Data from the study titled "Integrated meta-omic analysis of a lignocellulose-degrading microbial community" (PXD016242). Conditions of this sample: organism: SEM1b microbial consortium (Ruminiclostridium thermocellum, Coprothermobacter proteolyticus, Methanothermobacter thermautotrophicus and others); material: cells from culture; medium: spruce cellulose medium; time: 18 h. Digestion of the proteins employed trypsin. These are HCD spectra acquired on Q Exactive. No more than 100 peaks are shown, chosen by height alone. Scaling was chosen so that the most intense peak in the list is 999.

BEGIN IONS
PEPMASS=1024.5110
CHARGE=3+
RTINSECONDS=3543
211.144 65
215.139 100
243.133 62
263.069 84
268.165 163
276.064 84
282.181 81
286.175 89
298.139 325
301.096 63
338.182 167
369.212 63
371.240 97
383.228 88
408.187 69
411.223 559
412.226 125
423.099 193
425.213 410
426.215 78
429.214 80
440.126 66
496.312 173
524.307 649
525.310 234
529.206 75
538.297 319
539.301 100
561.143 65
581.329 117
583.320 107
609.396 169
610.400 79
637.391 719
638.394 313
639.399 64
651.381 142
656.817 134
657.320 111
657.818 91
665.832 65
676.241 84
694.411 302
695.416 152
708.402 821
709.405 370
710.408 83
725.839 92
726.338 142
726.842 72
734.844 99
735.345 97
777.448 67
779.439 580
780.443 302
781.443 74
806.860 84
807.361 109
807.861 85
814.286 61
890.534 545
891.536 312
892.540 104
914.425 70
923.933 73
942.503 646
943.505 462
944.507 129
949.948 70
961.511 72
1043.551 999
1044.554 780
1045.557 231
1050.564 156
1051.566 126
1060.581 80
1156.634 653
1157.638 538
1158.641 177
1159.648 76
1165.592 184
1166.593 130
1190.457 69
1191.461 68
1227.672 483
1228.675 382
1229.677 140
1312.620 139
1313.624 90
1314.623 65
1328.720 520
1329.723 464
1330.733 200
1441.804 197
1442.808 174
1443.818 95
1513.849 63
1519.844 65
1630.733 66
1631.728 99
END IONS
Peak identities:
338.182,y2
425.213,y3
538.297,y4
651.381,y5
708.402,y6
779.439,y7
942.503,y8
1043.551,y9
1156.634,y10
1227.672,y11
1328.720,y12
1441.804,y13
211.144,b2
282.181,b3
411.223,b4
524.307,b5
637.391,b6
694.411,b7
890.534,b9
1050.564,b10
1165.592,b11
1312.620,b12
1630.733,b15
408.187,y3-NH3
383.228,a4
496.312,a5
609.396,a6
215.139,internal-LT
243.133,internal-EL
263.069,internal-DM[+15.9949]
268.165,internal-LGP
276.064,internal-C[+57.0215]D
286.175,internal-ALT
298.139,internal-PAE
423.099,internal-C[+57.0215]DM[+15.9949]
581.329,internal-PAELLG
412.226,b4 13C
426.215,y3 13C
525.310,b5 13C
539.301,y4 13C
610.400,a6 13C
638.394,b6 13C
639.399,b6 13C2
695.416,b7 13C
709.405,y6 13C
710.408,y6 13C2
780.443,y7 13C
781.443,y7 13C2
891.536,b9 13C
892.540,b9 13C2
943.505,y8 13C
944.507,y8 13C2
1044.554,y9 13C
1045.557,y9 13C2
1051.566,b10 13C
1157.638,y10 13C
1158.641,y10 13C2
1159.648,y10 13C3
1166.593,b11 13C
1228.675,y11 13C
1229.677,y11 13C2
1313.624,b12 13C
1314.623,b12 13C2
1329.723,y12 13C
1330.733,y12 13C2
1442.808,y13 13C
1443.818,y13 13C2
1631.728,b15 13C
Best match: LPAELLGPVC[+57.0215]DM[+15.9949]C[+57.0215]SALTAITYAGILSYR
Confidence: almost certain, 99%
Modified residues: carbamidomethylation on C10, oxidation on M12 and carbamidomethylation on C13
Elemental formula: C135H219N33O42S3
Error: -2.1 ppm
Matched intensity: 87%
Backbone bonds with an ion: 22 of 27
Organism: Methanothermobacter thermautotrophicus
Observed mass: 3070.511 Da
Stretches of unproven order: L1-P2, P8-V9, C13-A15, Y27-R28